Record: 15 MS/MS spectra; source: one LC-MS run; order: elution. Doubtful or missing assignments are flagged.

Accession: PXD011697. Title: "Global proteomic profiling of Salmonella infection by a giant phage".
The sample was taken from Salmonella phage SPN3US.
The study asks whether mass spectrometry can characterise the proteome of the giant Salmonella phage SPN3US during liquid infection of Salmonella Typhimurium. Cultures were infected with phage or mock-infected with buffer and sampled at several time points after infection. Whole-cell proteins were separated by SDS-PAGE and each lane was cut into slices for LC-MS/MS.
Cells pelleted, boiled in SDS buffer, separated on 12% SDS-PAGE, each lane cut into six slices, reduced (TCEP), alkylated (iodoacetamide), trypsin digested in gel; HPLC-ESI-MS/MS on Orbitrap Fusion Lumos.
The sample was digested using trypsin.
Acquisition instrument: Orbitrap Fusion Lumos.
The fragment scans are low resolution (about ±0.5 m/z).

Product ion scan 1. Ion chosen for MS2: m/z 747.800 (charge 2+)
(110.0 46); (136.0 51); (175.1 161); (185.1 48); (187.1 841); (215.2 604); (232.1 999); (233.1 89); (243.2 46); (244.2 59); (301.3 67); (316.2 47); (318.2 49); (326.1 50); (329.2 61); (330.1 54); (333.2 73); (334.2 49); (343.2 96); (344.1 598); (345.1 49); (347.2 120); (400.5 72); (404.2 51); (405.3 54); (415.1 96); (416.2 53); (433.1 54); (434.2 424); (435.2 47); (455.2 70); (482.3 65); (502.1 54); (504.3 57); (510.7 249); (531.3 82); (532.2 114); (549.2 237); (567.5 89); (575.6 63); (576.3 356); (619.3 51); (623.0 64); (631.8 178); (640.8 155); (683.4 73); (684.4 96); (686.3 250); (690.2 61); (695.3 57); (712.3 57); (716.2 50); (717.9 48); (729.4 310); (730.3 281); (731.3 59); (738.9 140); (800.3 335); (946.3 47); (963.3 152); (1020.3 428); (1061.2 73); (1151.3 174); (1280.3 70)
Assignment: DVEMGYNHDSN(+0.98)GR, 0.98
Matched intensity: 75%
Fragment annotation: {"232.1": "y2", "187.1": "a2", "215.2": "b2", "344.1": "b3", "1020.3": "y9", "434.2": "y4", "576.3": "y10++", "800.3": "y7", "686.3": "y6", "510.7": "y9++", "549.2": "y5", "631.8": "y11-H2O++", "1151.3": "y10", "175.1": "y1", "640.8": "y11++", "963.3": "y8", "738.9": "p-H2O++", "347.2": "y3", "532.2": "b5", "531.3": "b9++ or y5-H2O", "1061.2": "b9", "1280.3": "y11", "482.3": "y8++", "690.2": "y12++", "329.2": "y3-H2O", "695.3": "b6", "504.3": "a5", "136.0": "Imm-Y", "326.1": "b3-H2O", "316.2": "a3", "435.2": "y4 13C", "110.0": "Imm-H"}

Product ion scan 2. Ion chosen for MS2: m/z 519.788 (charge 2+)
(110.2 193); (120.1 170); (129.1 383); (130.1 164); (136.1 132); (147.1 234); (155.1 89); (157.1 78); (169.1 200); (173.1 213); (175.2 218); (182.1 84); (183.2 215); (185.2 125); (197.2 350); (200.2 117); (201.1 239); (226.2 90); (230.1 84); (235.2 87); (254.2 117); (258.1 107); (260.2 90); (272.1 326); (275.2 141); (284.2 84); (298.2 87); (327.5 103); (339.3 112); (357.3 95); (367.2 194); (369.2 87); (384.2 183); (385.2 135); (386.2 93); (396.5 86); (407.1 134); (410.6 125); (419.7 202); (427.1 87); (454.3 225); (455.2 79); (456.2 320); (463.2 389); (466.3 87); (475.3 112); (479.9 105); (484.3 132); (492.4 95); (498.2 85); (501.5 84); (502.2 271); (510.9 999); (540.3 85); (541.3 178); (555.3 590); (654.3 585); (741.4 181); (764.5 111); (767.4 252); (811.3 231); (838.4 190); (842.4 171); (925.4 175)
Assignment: EAALVVSH(+57.02)R, 0.90
Matched intensity: 42% | Species: Salmonella phage
Fragment annotation: {"510.9": "p-H2O++", "555.3": "y4", "654.3": "y5", "272.1": "b3", "456.2": "y3", "767.4": "y6", "201.1": "b2", "175.2": "y1", "173.1": "a2", "419.7": "y7++", "367.2": "b4-H2O", "838.4": "y7", "384.2": "y6++", "484.3": "b5", "254.2": "b3-H2O", "369.2": "y2", "157.1": "y1-H2O"}

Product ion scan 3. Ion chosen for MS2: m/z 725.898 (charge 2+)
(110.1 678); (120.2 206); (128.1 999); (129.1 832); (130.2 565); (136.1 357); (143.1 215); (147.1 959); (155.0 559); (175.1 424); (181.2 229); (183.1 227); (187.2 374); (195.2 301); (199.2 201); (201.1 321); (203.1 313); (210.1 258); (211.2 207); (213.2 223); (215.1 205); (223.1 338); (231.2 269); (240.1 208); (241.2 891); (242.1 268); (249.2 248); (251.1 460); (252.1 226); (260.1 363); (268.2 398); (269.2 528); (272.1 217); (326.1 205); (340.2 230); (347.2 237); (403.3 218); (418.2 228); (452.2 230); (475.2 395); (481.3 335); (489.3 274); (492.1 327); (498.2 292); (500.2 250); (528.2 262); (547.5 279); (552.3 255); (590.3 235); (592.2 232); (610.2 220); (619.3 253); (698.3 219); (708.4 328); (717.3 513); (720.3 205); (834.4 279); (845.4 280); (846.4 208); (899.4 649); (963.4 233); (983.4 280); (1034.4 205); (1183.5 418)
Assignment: (+42.01)-LLAEHNLEASAIK, 0.55; other, 0.45
Fragment annotation: {"128.1": "a1", "147.1": "y1", "241.2": "a2", "110.1": "Imm-H", "269.2": "b2", "251.1": "b2-H2O", "260.1": "y2", "492.1": "y9++", "845.4": "y8", "489.3": "y5", "340.2": "b3", "418.2": "y4", "720.3": "b6"}

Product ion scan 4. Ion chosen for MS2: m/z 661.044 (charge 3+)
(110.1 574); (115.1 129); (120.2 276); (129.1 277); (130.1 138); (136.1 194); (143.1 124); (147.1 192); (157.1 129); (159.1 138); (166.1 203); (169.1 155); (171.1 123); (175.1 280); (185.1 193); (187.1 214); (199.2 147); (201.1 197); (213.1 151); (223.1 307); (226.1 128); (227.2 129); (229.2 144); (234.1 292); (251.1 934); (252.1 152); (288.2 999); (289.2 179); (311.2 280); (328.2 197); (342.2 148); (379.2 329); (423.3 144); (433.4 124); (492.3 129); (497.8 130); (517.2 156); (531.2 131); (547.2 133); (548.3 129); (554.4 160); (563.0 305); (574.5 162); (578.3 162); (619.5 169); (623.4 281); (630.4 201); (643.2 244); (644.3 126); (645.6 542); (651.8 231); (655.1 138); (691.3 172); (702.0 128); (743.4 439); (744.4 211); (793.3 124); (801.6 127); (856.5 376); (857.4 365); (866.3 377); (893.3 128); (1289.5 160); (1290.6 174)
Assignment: LHQQALPAGAHILINDLR via the M+1 peak, 0.99
Matched intensity: 45%
Fragment annotation: {"288.2": "y2", "251.1": "b2", "110.1": "Imm-H", "645.6": "y12++", "743.4": "y6", "856.5": "y7", "379.2": "b3", "223.1": "a2", "563.0": "b11++", "175.1": "y1", "744.4": "y6 13C", "630.4": "y5", "691.3": "b6", "619.5": "b12++", "578.3": "b5", "517.2": "y4", "157.1": "y1-H2O", "702.0": "y13++", "801.6": "y15++"}

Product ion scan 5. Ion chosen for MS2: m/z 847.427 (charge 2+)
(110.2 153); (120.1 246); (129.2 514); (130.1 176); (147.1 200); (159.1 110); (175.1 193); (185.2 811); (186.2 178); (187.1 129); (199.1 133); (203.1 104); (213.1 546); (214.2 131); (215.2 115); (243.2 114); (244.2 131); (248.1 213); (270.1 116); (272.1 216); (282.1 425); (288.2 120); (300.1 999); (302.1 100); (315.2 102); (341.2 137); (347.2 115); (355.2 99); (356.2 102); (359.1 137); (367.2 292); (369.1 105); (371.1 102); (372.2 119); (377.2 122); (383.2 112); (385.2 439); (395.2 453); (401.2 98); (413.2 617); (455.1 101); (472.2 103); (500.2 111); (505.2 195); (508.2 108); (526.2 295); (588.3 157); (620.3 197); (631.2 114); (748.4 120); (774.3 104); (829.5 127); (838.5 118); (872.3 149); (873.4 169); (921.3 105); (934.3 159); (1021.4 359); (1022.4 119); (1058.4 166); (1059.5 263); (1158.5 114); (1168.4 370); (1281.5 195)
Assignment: (+26.02)-EGSILFSWQDKETK, 0.90
Matched intensity: 62% | Species: Salmonella phage
Fragment annotation: {"300.1": "b3", "185.2": "a2", "413.2": "b4", "213.1": "b2", "129.2": "y1-H2O", "395.2": "b4-H2O", "385.2": "a4", "282.1": "b3-H2O", "1168.4": "y9", "1021.4": "y8", "526.2": "b5", "120.1": "Imm-F", "272.1": "a3", "248.1": "y2", "147.1": "y1", "620.3": "y5", "1281.5": "y10", "505.2": "y4", "934.3": "y7", "359.1": "y3-H2O", "377.2": "y3", "748.4": "y6", "1022.4": "y8 13C", "838.5": "p-H2O++", "159.1": "Imm-W", "508.2": "b5-H2O"}

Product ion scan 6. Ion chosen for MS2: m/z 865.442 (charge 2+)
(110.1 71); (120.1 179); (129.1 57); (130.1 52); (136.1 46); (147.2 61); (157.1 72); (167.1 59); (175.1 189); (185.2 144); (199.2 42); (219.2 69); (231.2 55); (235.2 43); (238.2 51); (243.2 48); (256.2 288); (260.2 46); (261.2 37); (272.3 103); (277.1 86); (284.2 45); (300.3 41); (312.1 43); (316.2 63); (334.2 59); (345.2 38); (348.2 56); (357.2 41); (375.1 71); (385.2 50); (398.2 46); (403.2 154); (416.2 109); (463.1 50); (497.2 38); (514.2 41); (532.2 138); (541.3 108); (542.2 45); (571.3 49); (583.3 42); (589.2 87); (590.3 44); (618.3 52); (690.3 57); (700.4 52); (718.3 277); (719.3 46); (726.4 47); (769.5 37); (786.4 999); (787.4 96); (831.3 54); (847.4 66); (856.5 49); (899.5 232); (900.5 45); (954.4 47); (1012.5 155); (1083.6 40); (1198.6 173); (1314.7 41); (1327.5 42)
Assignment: (+42.01)-AAAFEGELIPASQIDR, 0.80; other, 0.20
Fragment annotation: {"786.4": "y7", "256.2": "b3", "718.3": "b7", "899.5": "y8", "175.1": "y1", "120.1": "Imm-F", "1198.6": "y11", "1012.5": "y9", "403.2": "b4 or y3", "185.2": "b2", "532.2": "b5", "787.4": "y7 13C", "589.2": "b6", "375.1": "a4", "167.1": "b2-H2O", "690.3": "a7", "831.3": "b8", "700.4": "b7-H2O", "618.3": "y5", "238.2": "b3-H2O", "856.5": "p-H2O++", "719.3": "b7 13C", "900.5": "y8 13C", "590.3": "b6 13C"}

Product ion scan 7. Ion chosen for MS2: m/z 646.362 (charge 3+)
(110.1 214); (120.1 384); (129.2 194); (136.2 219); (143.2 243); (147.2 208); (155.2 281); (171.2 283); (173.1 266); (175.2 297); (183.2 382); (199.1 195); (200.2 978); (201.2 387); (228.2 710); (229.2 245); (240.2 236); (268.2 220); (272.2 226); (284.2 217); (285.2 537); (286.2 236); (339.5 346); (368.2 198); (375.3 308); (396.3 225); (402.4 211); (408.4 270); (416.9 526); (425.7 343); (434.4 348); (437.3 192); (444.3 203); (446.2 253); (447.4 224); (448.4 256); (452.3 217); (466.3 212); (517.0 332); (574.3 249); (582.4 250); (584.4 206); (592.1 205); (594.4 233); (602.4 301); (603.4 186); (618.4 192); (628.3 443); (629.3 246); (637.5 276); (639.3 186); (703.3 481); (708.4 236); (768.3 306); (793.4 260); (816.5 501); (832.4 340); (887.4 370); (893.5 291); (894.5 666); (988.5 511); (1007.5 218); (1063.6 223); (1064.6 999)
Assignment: (+26.02)-LKQPANATVTAIEQAVEK, 0.50; other, 0.50
Fragment annotation: {"988.5": "y9", "816.5": "y7", "703.3": "y6", "887.4": "y8", "425.7": "b8++", "832.4": "b8-H2O", "375.3": "y3", "446.2": "y4", "574.3": "y5", "240.2": "a2", "396.3": "b3", "268.2": "b2", "466.3": "b9-H2O++", "147.2": "y1", "444.3": "y8++", "368.2": "a3"}

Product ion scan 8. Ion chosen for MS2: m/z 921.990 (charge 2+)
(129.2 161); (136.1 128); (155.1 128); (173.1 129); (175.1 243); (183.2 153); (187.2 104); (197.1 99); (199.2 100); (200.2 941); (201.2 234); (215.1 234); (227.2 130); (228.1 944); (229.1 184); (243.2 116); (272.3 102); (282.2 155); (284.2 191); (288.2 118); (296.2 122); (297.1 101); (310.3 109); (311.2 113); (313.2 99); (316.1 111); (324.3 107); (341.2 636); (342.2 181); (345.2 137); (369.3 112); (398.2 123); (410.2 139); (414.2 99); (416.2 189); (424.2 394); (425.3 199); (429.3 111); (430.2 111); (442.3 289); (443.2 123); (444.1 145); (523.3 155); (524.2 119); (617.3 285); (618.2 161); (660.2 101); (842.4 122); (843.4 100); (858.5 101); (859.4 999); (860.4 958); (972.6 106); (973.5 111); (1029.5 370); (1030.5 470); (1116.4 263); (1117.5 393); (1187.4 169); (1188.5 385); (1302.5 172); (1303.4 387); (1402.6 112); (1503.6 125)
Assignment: NLLTVDASGLPQW(+31.99)AGLR, 0.90
Matched intensity: 48% | Species: Salmonella phage
Fragment annotation: {"859.4": "y7", "228.1": "b2", "200.2": "a2", "341.2": "b3", "424.2": "b4-H2O", "1029.5": "y9", "442.3": "b4", "617.3": "y5-NH3", "1116.4": "y10", "175.1": "y1", "416.2": "y4", "1302.5": "y12", "1187.4": "y11", "523.3": "b5-H2O", "345.2": "y3", "398.2": "y4-H2O", "842.4": "y7-NH3", "288.2": "y2", "324.3": "b3-NH3", "972.6": "y8", "313.2": "a3", "414.2": "a4"}

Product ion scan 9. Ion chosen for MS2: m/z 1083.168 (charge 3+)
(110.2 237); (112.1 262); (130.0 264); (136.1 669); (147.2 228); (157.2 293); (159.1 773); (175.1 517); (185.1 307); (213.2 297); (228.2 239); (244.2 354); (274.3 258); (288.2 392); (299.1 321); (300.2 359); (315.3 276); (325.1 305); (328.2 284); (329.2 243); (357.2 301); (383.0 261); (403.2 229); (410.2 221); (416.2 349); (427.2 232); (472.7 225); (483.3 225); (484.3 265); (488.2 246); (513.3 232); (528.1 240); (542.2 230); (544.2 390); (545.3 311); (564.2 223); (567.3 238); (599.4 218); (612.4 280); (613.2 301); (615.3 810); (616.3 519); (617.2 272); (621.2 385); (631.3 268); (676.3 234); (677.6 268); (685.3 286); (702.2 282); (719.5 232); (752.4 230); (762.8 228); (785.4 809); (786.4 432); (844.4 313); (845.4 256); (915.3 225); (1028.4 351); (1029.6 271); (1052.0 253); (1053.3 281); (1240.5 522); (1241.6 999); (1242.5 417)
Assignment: LAYDNVSDWLENNGTWQPDNEGIAQ(+0.98)QIR, 0.40; LAYDNVSDWLENNGTWQPDNEGIAQQ(+0.98)IR, 0.20; LAYDNVSDWLENNGTWQPDN(+0.98)EGIAQQIR, 0.10; LAYDNVSDWLENN(+0.98)GTWQPDNEGIAQQIR, 0.05; other, 0.25
Fragment annotation (top candidate): {"1241.6": "y11", "159.1": "Imm-W", "136.1": "Imm-Y", "616.3": "y5", "175.1": "y1", "786.4": "y7", "1242.5": "y11 13C", "288.2": "y2", "621.2": "y11++", "416.2": "y3", "185.1": "b2", "685.3": "y12++", "617.2": "y5 13C", "676.3": "b6", "915.3": "y8", "599.4": "y5-NH3"}

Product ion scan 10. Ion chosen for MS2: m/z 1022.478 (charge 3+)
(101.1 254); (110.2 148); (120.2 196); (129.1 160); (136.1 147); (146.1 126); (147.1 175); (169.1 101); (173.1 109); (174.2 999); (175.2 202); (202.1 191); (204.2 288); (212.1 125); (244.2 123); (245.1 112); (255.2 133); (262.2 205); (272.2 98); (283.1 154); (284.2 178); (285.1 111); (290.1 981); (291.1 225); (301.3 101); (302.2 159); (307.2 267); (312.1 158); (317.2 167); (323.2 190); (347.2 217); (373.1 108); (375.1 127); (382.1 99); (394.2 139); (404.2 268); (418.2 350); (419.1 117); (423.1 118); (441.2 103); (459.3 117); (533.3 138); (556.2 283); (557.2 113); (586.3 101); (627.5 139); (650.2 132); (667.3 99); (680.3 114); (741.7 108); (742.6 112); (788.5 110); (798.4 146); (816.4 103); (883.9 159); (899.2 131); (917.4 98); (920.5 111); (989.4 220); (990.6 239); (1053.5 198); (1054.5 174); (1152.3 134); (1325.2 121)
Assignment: AW(+31.99)QPGGAGTDFLTEAHLDLPM(+15.99)EFESIGK, 0.40; other, 0.60
Fragment annotation: {"290.1": "b2", "418.2": "b3", "204.2": "y2", "404.2": "y4", "262.2": "a2", "1053.5": "y9", "120.2": "Imm-F", "147.1": "y1", "317.2": "y3", "129.1": "y1-H2O", "110.2": "Imm-H", "533.3": "y5", "419.1": "b3 13C", "680.3": "y6", "917.4": "y16++"}

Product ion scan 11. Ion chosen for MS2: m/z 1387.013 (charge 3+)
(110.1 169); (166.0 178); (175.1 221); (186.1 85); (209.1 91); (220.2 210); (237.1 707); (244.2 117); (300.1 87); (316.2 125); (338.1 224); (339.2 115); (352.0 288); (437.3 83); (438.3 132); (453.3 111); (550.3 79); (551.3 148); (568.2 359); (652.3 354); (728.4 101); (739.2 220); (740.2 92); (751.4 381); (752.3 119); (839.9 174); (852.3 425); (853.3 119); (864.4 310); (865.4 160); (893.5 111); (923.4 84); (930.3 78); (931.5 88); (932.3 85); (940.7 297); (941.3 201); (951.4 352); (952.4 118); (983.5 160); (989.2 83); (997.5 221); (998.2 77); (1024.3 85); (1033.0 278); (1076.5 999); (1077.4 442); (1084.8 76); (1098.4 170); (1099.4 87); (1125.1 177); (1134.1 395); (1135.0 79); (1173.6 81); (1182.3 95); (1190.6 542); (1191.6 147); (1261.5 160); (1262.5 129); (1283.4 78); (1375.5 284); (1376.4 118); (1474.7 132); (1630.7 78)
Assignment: VHDTDGNLVFTHNLDSDIASDLFGVVNANPDIVTNVYR via the M+2 peak, 0.99
Matched intensity: 76%
Fragment annotation: {"1076.5": "y9 or b20++", "237.1": "b2", "1190.6": "y10", "852.3": "b8", "1134.1": "b21++", "751.4": "y6", "568.2": "b5", "652.3": "y5", "951.4": "b9", "864.4": "y7", "352.0": "b3", "1375.5": "y12", "1033.0": "b19++", "338.1": "y2", "175.1": "y1", "997.5": "b18++", "739.2": "b7", "941.3": "b17++", "1125.1": "b21-H2O++", "839.9": "b15++", "1098.4": "b10", "110.1": "Imm-H", "865.4": "y7 13C", "1261.5": "y11", "551.3": "y4", "1191.6": "y10 13C", "1474.7": "y13", "1262.5": "y11 13C", "752.3": "y6 13C", "853.3": "b8 13C", "1376.4": "y12 13C", "952.4": "b9 13C", "453.3": "b4", "740.2": "b7 13C", "209.1": "a2", "1099.4": "b10 13C", "923.4": "a9", "437.3": "y3", "1173.6": "y10-NH3", "1630.7": "y15", "1283.4": "b24-H2O++"}

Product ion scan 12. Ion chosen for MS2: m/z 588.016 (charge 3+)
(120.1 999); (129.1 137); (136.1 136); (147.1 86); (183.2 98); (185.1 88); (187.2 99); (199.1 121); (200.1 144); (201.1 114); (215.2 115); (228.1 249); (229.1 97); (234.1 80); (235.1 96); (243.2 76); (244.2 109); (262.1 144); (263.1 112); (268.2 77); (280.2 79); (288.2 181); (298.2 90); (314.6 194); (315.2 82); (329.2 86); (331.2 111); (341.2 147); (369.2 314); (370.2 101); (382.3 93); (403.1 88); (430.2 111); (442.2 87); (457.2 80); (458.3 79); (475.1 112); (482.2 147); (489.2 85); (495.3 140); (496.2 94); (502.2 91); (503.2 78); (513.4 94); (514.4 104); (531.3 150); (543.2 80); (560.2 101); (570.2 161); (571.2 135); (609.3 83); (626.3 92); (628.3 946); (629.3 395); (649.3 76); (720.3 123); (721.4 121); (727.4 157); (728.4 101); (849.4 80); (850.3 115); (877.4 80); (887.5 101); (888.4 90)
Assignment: INLATLFNFVPTVAIK via the M+1 peak, 0.99
Matched intensity: 43% | Species: Salmonella phage
Fragment annotation: {"120.1": "Imm-F", "628.3": "y6", "629.3": "y6 13C", "228.1": "b2", "727.4": "y7", "531.3": "y5", "341.2": "b3", "200.1": "a2", "129.1": "y1-H2O", "331.2": "y3", "430.2": "y4", "887.5": "b8", "626.3": "b6", "147.1": "y1", "609.3": "b6-NH3", "243.2": "y2-NH3"}

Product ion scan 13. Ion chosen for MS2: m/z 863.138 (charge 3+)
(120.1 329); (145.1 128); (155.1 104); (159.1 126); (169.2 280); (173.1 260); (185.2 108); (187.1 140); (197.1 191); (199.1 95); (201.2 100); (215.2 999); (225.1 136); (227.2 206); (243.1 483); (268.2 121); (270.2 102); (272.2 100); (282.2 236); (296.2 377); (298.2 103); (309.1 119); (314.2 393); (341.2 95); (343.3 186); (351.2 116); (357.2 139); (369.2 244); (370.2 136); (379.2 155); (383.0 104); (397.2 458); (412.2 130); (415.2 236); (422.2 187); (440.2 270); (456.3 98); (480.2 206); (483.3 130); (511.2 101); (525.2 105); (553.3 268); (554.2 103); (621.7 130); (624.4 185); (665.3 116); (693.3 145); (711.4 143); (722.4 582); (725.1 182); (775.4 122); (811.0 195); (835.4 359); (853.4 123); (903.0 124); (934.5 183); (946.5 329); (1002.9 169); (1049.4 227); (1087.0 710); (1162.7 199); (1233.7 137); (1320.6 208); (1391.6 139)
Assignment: EIATPAISALASAASALDVIGK(+57.02)GFEK, 0.65; EIATPAISALASAASALDVIGKGFEK(+57.02), 0.05; other, 0.30
Fragment annotation (top candidate): {"215.2": "a2", "1087.0": "y22++", "722.4": "y6", "243.1": "b2", "397.2": "b4-H2O", "314.2": "b3", "296.2": "b3-H2O", "835.4": "y7", "120.1": "Imm-F", "946.5": "y19++", "415.2": "b4", "1049.4": "y9", "1320.6": "y12", "480.2": "y4", "1162.7": "y10", "811.0": "y16++", "934.5": "y8", "725.1": "y22+++", "1002.9": "y20++", "1391.6": "y13", "1233.7": "y11", "225.1": "b2-H2O", "903.0": "y18++", "775.4": "y15++", "665.3": "y5"}

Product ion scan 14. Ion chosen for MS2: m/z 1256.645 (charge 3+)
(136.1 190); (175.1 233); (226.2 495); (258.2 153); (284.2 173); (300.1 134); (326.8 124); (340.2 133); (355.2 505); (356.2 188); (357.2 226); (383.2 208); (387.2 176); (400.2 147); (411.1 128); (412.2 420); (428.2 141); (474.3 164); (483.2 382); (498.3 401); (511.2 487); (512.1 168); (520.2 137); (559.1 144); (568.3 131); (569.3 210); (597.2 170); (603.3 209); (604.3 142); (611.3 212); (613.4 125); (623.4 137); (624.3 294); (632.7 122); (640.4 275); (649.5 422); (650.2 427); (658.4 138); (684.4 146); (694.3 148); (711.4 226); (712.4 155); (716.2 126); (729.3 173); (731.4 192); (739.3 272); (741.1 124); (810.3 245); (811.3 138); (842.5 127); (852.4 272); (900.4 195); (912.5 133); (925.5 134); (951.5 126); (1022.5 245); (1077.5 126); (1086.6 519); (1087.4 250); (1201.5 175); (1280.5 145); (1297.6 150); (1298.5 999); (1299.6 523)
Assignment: QEVAPWVDLQIVAFPQEGVLSYPN(+0.98)GEALLEEAVR, 0.75; other, 0.25
Fragment annotation: {"1298.5": "y12", "1299.6": "y12 13C", "1086.6": "y10", "1087.4": "y10 13C", "175.1": "y1", "711.4": "b6", "357.2": "b3", "603.3": "y5", "900.4": "y8", "731.4": "y13++", "136.1": "Imm-Y", "474.3": "y4", "258.2": "b2", "428.2": "b4", "925.5": "b8"}

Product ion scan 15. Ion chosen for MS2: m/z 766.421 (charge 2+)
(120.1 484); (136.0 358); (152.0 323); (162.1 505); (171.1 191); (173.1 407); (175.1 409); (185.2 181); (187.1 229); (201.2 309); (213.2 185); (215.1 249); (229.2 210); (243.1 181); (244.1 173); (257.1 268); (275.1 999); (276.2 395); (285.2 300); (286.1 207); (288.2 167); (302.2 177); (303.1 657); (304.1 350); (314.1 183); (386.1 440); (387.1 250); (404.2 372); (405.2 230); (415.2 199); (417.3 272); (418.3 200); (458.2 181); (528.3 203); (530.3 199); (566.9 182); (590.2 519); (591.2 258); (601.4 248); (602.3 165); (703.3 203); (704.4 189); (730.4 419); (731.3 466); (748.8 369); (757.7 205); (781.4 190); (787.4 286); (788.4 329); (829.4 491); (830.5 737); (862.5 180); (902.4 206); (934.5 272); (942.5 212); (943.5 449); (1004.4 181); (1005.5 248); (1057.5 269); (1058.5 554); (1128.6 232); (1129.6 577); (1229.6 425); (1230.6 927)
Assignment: (+42.01)-FLTADIVEAILER, 0.85; other, 0.15
Matched intensity: 42%
Fragment annotation: {"275.1": "a2", "303.1": "b2", "590.2": "b5", "162.1": "a1", "829.4": "y7", "120.1": "Imm-F", "386.1": "b3-H2O", "1229.6": "y11", "730.4": "y6", "175.1": "y1", "404.2": "b3", "304.1": "y2", "285.2": "b2-H2O", "417.3": "y3", "1057.5": "y9", "591.2": "b5 13C", "601.4": "y5", "1128.6": "y10", "942.5": "y8", "757.7": "p-H2O++", "703.3": "b6", "530.3": "y4", "415.2": "y7++"}